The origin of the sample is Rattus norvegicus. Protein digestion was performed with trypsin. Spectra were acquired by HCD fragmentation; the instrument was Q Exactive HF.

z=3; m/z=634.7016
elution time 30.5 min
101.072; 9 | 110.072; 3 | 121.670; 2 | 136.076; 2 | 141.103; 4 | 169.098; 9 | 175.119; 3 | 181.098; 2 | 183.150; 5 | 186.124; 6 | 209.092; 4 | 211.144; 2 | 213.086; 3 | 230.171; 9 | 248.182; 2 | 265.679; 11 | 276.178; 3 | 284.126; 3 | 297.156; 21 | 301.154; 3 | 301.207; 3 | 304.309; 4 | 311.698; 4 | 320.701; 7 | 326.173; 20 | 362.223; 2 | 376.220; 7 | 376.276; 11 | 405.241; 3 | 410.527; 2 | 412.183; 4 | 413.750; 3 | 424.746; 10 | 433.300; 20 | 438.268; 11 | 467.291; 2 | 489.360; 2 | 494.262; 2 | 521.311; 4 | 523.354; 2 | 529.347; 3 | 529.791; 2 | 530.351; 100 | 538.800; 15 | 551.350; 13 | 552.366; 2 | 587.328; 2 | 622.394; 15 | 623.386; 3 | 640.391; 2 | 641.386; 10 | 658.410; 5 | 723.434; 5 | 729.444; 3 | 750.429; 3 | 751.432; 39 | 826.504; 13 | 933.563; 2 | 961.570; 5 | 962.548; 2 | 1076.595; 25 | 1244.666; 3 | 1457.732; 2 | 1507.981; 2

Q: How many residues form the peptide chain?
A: Length: 14 residues.

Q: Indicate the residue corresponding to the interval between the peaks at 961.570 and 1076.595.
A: The difference is 115.025, which corresponds to aspartate (D), residue mass 115.027.

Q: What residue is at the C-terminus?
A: K = lysine.

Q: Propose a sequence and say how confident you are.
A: [TMT6plex]-AHLAEPLDPAQPGK[TMT6plex] [0.99]

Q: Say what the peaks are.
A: y3 = 530.35 | b5 = 751.43 | b8 = 1076.60 | int. PAQ = 297.16 | int. PLD = 326.17 | y2 = 433.30 | b8(2+) = 538.80 | b4 = 622.39 | y6 = 826.50 | b3 = 551.35 | b2 = 438.27 | y1 = 376.28 | y3(2+) = 265.68 | y4-NH3 = 641.39 | b6(2+) = 424.75 | cleaved tag = 230.17 | Q immonium = 101.07 | int. PA = 169.10 | b5(2+) = 376.22 | b7 = 961.57 | a5 = 723.43 | y4 = 658.41 | int. PL-CO = 183.15 | int. PA-CO = 141.10 | b4(2+) = 311.70 | int. DPAQ = 412.18 | int. DP = 213.09 | y5 = 729.44 | int. DPA = 284.13 | y6(2+) = 413.75 | y6-NH3(2+) = 405.24 | b3(2+) = 276.18 | H immonium = 110.07 | b1 = 301.21 | a3 = 523.35 | b8-H2O(2+) = 529.79 | int. PLDPA = 494.26 | b9(2+) = 587.33 | int. PL = 211.14

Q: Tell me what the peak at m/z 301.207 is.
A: You are looking at b1 at m/z 301.207, which corresponds to the first residue (A), charge 1+.

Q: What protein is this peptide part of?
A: Cytoplasmic aconitate hydratase (Aco1, Q63270), residues 6 to 19.

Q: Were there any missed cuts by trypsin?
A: None present.

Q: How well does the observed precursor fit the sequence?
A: Theoretical m/z 634.6998; mass error +2.8 ppm.